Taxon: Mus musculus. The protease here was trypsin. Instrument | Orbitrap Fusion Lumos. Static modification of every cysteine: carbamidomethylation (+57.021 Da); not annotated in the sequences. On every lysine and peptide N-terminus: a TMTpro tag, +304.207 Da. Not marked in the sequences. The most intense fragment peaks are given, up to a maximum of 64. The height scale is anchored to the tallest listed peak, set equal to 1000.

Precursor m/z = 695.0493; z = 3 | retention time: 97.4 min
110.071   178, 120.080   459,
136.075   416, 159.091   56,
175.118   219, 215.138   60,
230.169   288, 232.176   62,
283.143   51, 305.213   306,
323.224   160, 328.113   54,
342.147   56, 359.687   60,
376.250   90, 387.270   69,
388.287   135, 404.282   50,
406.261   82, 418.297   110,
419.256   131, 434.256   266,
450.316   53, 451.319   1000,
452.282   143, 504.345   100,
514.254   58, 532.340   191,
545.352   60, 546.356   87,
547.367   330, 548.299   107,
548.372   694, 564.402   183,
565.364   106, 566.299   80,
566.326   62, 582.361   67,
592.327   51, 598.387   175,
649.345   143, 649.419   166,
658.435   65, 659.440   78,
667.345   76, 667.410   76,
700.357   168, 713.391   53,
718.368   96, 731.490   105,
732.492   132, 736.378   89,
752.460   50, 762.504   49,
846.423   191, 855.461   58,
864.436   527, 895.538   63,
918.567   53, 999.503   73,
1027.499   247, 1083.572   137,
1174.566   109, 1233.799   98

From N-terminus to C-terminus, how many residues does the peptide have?
The peptide is 12 residues long.

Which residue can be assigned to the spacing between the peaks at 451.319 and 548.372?
Gap 97.053: proline (P), residue mass 97.053.

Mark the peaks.
imm. F 120.08
imm. Y 136.08
internal IT 215.14
whole tag 305.21
a1 406.26
b1 434.26
y1 451.32
b2 548.30
y2 548.37
b3 649.35
y3 649.42
b4-H2O 718.37
b4 736.38
y4 762.50
b5-H2O 846.42
b5 864.44
a6 999.50
b6 1027.50
b7 1174.57

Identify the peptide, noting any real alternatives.
ENTSQYFFITPK
Assignment confidence: firm
Also possible: nothing close

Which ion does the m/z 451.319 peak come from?
m/z 451.319 is labelled y1, which refers to the last residue (K), charge 1+.

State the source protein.
Structural maintenance of chromosomes protein 5 (Smc5, Q8CG46), residues 1044 to 1055.